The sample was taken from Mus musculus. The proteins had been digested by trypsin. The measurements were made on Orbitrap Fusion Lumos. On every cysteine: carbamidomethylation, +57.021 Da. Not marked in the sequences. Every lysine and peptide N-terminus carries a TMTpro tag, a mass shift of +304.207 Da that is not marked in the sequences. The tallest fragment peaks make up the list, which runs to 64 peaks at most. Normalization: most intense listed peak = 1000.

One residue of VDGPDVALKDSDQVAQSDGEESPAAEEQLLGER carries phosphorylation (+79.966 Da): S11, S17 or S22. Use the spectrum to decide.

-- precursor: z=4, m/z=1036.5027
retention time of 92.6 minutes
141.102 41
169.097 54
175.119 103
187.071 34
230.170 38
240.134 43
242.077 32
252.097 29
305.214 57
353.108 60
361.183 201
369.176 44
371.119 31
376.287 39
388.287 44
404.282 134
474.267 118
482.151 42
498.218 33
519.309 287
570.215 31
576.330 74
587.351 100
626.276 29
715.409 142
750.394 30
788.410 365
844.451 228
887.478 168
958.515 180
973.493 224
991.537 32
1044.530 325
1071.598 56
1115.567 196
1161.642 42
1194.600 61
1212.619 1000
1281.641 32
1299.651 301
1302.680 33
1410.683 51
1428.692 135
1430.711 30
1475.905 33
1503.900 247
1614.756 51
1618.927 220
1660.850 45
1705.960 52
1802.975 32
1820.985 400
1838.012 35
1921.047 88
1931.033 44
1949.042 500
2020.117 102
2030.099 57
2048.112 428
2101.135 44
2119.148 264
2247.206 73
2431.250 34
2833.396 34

It sits on S17: VDGPDVALKDSDQVAQS(+79.97)DGEESPAAEEQLLGER. The ions y12+ at 1299.651, y13+ at 1428.692 and y15+ at 1614.756 fit S17 and not S22. S17, not S11, is consistent with b12+ at 1820.985, b13+ at 1949.042 and b14+ at 2048.112.

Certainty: 99%
Peak assignments: {"141.102": "internal PA-CO", "169.097": "internal PA", "175.119": "y1+", "187.071": "internal GE", "240.134": "internal PAA", "305.214": "whole tag", "361.183": "y3+", "369.176": "internal GPDV", "376.287": "a1+", "404.282": "b1+", "474.267": "y4+", "498.218": "internal PAAEE", "519.309": "b2+", "576.330": "b3+", "587.351": "y5+", "626.276": "internal PAAEEQ", "715.409": "y6+", "750.394": "internal KDSD", "788.410": "b5+", "844.451": "y7+", "887.478": "b6+", "958.515": "b7+", "973.493": "y8+", "1044.530": "y9+", "1071.598": "b8+", "1115.567": "y10+", "1194.600": "y11-H2O+", "1212.619": "y11+", "1281.641": "y12-H2O+", "1299.651": "y12+", "1410.683": "y13-H2O+", "1428.692": "y13+", "1475.905": "a9+", "1503.900": "b9+", "1614.756": "y15+", "1618.927": "b10+", "1705.960": "b11+", "1802.975": "b12-H2O+", "1820.985": "b12+", "1921.047": "a13+", "1931.033": "b13-H2O+", "1949.042": "b13+", "2020.117": "a14+", "2030.099": "b14-H2O+", "2048.112": "b14+", "2101.135": "b15-H2O+", "2119.148": "b15+", "2247.206": "b16+", "2431.250": "b18-H3PO4+", "2833.396": "b22-H3PO4+"}